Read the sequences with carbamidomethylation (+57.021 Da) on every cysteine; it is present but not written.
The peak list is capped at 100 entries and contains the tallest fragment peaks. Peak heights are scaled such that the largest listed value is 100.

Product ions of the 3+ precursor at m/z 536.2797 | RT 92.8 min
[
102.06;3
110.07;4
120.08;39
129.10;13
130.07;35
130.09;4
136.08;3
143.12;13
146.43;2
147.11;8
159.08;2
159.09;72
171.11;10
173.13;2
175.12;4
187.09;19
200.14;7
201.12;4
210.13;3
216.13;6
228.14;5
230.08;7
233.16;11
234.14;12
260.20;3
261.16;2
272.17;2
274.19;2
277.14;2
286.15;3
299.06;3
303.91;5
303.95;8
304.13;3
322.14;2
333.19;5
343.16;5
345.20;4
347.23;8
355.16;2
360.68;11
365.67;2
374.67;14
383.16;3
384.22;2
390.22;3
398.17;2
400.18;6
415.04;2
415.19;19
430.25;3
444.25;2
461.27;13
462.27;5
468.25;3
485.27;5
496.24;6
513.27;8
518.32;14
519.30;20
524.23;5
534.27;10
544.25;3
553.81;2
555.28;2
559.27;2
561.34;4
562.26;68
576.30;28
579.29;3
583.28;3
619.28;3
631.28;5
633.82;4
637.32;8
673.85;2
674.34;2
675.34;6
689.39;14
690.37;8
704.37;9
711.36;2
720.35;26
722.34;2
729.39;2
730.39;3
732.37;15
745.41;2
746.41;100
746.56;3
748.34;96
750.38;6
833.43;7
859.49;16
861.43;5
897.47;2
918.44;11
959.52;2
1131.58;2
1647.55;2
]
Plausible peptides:
- REEFWLGLDNLSK (confident)
Mods: none | Precursor error: +1.3 ppm | Intensity explained: 69% | Backbone bonds with an ion: 11 of 12 | Protein's organism: Mus musculus | Order not shown by the fragments: R1-E2
Fragment ions: 746.41 -> y7, 748.34 -> b5, 159.09 -> imm(W), 562.26 -> b4, 120.08 -> imm(F), 576.30 -> y5, 720.35 -> a5, 415.19 -> b3, 859.49 -> y8, 374.67 -> b5 2+, 689.39 -> y6, 143.12 -> int(LG-CO), 461.27 -> y4, 129.10 -> y1-H2O, 234.14 -> y2, 918.44 -> b7, 171.11 -> int(LG), 534.27 -> a4, 147.11 -> y1, 347.23 -> y3, 200.14 -> int(NL-CO), 833.43 -> a6, 230.08 -> int(DN), 216.13 -> y2-H2O, 400.18 -> int(GLDN), 343.16 -> int(LDN), 861.43 -> b6, 228.14 -> int(NL), 201.12 -> int(LS), 345.20 -> y6 2+, 130.09 -> y1-NH3, 544.25 -> b4-H2O, 102.06 -> imm(E), 430.25 -> y8 2+, 286.15 -> b2, 444.25 -> y4-NH3, 729.39 -> y7-NH3, 398.17 -> b3-NH3, 365.67 -> b5-H2O 2+, 173.13 -> int(LS-CO), 559.27 -> y5-NH3, 722.34 -> b12-NH3 2+

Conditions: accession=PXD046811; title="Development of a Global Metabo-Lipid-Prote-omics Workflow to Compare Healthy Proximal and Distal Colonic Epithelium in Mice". Taxon: Mus musculus. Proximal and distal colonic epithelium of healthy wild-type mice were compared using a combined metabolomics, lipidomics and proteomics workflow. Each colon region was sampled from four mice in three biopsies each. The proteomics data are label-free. Recorded for this sample: genotype: wild type; health: healthy. Proteins were digested with trypsin. The measurements used Q Exactive HF-X as the mass spectrometer and HCD for fragmentation.